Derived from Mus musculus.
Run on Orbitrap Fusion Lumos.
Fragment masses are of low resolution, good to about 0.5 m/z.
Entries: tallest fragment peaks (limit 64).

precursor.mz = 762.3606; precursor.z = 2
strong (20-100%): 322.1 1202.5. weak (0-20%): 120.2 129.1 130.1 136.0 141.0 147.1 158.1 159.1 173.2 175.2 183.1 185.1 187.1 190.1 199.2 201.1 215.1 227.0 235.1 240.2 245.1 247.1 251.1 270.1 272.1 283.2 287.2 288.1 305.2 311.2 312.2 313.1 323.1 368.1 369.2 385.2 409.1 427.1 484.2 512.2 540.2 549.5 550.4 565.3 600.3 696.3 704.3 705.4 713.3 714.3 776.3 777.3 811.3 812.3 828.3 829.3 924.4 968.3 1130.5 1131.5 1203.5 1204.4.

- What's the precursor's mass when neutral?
  1522.707 Da = 2 × (m/z − 1.00728).

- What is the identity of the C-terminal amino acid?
  R = arginine.

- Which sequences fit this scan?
  1) (-17.03)-QAEDIRDIYDFR (99%)

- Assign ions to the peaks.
  322.1,y(2)
1202.5,b(10)
549.5,y(8)^2
1203.5,b(10) 13C
175.2,y(1)
136.0,Y immonium
305.2,y(2)-NH3
811.3,b(7)
427.1,b(4)
828.3,y(6)
158.1,y(1)-NH3
713.3,y(5)
812.3,b(7) 13C
540.2,b(5)
183.1,b(2)
512.2,a(5)
409.1,b(4)-H2O
600.3,y(4)
924.4,b(8)